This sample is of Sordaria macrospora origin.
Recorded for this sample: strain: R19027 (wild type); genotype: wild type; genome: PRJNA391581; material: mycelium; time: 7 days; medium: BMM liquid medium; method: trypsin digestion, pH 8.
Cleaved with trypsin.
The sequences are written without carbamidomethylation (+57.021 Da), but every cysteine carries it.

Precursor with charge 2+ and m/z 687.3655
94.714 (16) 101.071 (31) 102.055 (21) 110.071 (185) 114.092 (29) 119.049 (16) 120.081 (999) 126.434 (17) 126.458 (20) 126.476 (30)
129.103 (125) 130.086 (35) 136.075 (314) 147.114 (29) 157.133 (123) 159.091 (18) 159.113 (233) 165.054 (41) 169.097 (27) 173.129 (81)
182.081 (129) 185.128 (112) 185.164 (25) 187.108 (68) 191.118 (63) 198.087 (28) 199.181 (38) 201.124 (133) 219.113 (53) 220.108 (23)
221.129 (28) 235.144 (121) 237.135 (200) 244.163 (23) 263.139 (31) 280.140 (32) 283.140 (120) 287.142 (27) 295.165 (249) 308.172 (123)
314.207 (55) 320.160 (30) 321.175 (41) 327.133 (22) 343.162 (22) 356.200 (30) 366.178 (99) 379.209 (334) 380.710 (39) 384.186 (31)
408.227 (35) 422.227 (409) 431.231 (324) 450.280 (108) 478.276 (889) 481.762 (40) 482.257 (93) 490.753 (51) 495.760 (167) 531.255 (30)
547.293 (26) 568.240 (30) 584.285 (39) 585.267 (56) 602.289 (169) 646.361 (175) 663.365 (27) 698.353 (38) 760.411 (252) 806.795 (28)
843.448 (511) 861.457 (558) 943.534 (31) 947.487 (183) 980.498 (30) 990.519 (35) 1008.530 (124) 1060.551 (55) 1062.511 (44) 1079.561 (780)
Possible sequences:
1. VHAAVPANTFAIY (almost certain, 99%)
Matched intensity: 77%; Species: Sordaria macrospora; Precursor neutral mass: 1372.716 Da; Peptide ends: one end was not made by the enzyme
Assigned peaks: H immonium 110.071 | F immonium 120.081 | Y immonium 136.075 | internal AI-CO 157.133 | internal PA 169.097 | y1 182.081 | internal AI 185.128 | internal FA-CO 191.118 | internal FA 219.113 | b2 237.135 | internal HAA 280.140 | internal PAN 283.140 | y2 295.165 | b3 308.172 | internal TFA 320.160 | b4 379.209 | b8 2+ 380.710 | internal PANT 384.186 | b9-H2O 2+ 422.227 | b9 2+ 431.231 | a5 450.280 | b5 478.276 | b10-H2O 2+ 495.760 | internal PANTF 531.255 | internal PANTFA 602.289 | b7 646.361 | b8 760.411 | b9-H2O 843.448 | b9 861.457 | b10-H2O 990.519 | b10 1008.530 | b11 1079.561